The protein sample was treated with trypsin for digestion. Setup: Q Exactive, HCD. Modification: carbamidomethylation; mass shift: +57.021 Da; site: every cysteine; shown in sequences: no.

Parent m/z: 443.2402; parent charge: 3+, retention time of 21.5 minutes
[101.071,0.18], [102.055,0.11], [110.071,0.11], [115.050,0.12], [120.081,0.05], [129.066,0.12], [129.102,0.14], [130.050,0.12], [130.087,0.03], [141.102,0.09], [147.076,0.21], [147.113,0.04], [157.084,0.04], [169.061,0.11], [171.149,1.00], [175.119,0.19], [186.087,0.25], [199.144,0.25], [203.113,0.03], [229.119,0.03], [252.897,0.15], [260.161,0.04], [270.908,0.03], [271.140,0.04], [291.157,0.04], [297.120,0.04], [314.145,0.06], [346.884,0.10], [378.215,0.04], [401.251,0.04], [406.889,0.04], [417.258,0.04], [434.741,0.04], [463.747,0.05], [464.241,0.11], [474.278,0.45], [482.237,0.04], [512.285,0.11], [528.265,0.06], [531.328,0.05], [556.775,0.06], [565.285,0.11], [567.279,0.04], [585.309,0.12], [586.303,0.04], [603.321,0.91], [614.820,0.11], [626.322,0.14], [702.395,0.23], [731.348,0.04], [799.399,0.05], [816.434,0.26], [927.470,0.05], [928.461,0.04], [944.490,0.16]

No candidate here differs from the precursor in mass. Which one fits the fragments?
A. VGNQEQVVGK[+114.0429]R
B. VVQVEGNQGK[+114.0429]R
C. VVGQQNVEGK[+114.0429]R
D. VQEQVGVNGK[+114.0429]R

Option C: VVGQQNVEGK[+114.0429]R. Matches among the b and y ions: 6 for A, 6 for B, 12 for C and 4 for D.

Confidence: 0.99
Peaks accounted for: 171.149 -> a2, 603.321 -> y4, 474.278 -> y3, 816.434 -> y6, 186.087 -> internal-GQ, 199.144 -> b2, 702.395 -> y5, 175.119 -> y1, 101.071 -> immonium Q, 944.490 -> y7, 626.322 -> b6, 585.309 -> y4-H2O, 464.241 -> y7-NH3^2, 565.285 -> y9^2, 102.055 -> immonium E, 614.820 -> y10^2, 512.285 -> b5, 528.265 -> y8-NH3^2, 314.145 -> internal-GQQ, 556.775 -> y9-NH3^2, 799.399 -> y6-NH3, 463.747 -> y7-H2O^2, 927.470 -> y7-NH3, 417.258 -> y2, 586.303 -> y4-NH3, 229.119 -> internal-VE